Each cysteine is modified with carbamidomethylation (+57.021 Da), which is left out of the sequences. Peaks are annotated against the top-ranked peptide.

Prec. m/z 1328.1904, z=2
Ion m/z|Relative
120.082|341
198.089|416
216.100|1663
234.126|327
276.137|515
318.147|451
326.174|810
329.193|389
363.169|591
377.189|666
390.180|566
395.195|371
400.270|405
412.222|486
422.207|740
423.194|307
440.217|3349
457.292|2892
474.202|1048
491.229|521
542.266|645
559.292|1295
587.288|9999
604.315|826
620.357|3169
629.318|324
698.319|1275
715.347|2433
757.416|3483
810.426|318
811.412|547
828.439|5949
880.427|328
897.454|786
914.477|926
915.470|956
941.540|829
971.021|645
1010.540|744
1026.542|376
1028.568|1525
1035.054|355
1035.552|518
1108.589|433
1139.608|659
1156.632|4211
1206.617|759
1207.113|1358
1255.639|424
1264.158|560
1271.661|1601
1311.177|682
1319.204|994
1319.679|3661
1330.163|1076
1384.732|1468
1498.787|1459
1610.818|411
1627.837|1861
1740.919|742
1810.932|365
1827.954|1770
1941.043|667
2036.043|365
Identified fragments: 587.288 [b5+], 828.439 [b7+], 1156.632 [y10+], 1319.679 [prec-NH3++], 757.416 [y6+], 440.217 [b4+], 620.357 [y5+], 457.292 [y4+], 715.347 [b6+], 1627.837 [y14+], 1827.954 [y16+], 216.100 [internal-TN], 1271.661 [y11+], 1028.568 [y9+], 1384.732 [b12+], 1498.787 [y13+], 1207.113 [b21++ isotope], 559.292 [a5+], 698.319 [b6-NH3+], 915.470 [b8+], 914.477 [y16++], 941.540 [y8+], 326.174 [b3+], 897.454 [b8-H2O+], 1206.617 [b21++], 1010.540 [b9-H2O+], 1740.919 [y15+], 422.207 [b4-H2O+], 1941.043 [y17+], 1139.608 [y10-NH3+], 971.021 [y17++], 363.169 [internal-TNF], 390.180 [internal-NFQ], 1264.158 [y22-NH3++], 811.412 [b7-NH3+], 491.229 [internal-TNFQ], 1035.552 [y18++ isotope], 276.137 [internal-FQ], 412.222 [a4+], 1108.589 [y19++], 198.089 [internal-TN-H2O], 1610.818 [y14-NH3+], 400.270 [y3+], 1026.542 [y18-NH3++], 1810.932 [y16-NH3+], 2036.043 [b18+], 1035.054 [y18++], 120.082 [Imm-F], 810.426 [b7-H2O+], 423.194 [b4-NH3+]
Best match: [Gln->pyro-Glu]-QITNFQLSIENLDQSLAHYGRPK [almost certain]
PTMs: cyclisation to pyroglutamate on the N-terminus; Formula: C118H183N33O37; Theoretical neutral mass: 2654.3453 Da; Mass error: +7.9 ppm; Bond coverage: 17 of 22; Organism: Homo sapiens; Order not fixed by the main ion series: Q1-T3, N11-L12, L16-A17, P22-K23

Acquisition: The sample comes from Homo sapiens. Enzyme used for proteolysis: trypsin. The fragmentation method was HCD.